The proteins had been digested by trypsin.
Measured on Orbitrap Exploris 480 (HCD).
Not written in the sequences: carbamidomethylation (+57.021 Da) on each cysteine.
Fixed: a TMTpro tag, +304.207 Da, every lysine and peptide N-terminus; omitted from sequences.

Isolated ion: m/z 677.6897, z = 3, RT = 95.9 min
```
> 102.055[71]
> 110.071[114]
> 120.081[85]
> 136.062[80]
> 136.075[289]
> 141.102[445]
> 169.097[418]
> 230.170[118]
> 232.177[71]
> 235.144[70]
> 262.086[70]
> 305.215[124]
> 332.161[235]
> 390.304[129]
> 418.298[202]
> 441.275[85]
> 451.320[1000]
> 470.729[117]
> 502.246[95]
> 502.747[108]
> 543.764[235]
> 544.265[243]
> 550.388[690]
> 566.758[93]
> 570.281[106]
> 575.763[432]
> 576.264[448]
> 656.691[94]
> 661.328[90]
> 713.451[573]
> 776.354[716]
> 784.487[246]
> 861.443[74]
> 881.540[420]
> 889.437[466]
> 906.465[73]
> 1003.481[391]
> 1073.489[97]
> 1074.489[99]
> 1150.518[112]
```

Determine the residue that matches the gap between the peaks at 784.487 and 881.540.
Gap 97.053: proline (P), residue mass 97.053.

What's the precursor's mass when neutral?
2030.047 Da [(m/z − 1.00728) × 3].

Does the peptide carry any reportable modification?
Yes, it has phosphorylation on Y2 and oxidation on M6.

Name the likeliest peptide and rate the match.
1) LY[+79.9663]DLNM[+15.9949]PAYVK [99%]

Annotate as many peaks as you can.
- y1 +K, 451.32
- y2 +V, 550.39
- y3 +Y, 713.45
- y4 +A, 784.49
- y5 +P, 881.54
- y5++, 441.28
- b1 +L, 418.30
- b2 +Y[+79.9663], 661.33
- b3 +D, 776.35
- b4 +L, 889.44
- b5 +N, 1003.48
- b6 +M[+15.9949], 1150.52
- a1, 390.30
- a4, 861.44
- PA-CO internal, 141.10
- PA internal, 169.10
- NM[+15.9949] internal, 262.09
- PAY internal, 332.16
- immonium Y, 136.08
- intact tag, 305.22

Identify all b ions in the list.
b1, b2, b3, b4, b5 and b6.

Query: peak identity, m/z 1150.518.
The peak at m/z 1150.518 is assigned to b6, which represents the first 6 residues (LYDLNM), charge 1+.